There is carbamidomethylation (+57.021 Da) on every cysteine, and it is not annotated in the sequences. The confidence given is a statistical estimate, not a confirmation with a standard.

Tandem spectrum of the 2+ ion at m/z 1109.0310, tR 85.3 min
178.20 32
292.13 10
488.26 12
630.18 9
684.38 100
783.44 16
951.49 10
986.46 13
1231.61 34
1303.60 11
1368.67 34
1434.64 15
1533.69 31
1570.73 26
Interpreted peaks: 488.26 (y5), 684.38 (y7), 783.44 (y8), 1231.61 (y12), 1368.67 (y13), 1570.73 (y15), 292.13 (b3), 986.46 (b9), 1303.60 (b12), 1434.64 (b13), 1533.69 (b14)
Hits:
  GFSLELSDHSETMVPVAGQGR, 90%
Formula: C94H149N27O33S
Monoisotopic mass: 2216.0532 Da
Precursor error: -2.6 ppm
Species: Homo sapiens
Residues whose order the peaks leave open: G1-S3, L4-L6, S7-D8, S10-T12, P15-V16, A17-R21

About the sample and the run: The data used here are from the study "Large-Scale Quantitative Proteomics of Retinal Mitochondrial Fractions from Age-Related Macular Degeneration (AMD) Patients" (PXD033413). This sample is of Homo sapiens origin. Experimental condition: material: retinal pigment epithelium, organelle-enriched fraction; clinical group: early AMD (Minnesota Grading System stage 2). Protease used: trypsin. Instrument of acquisition: Orbitrap Fusion Lumos.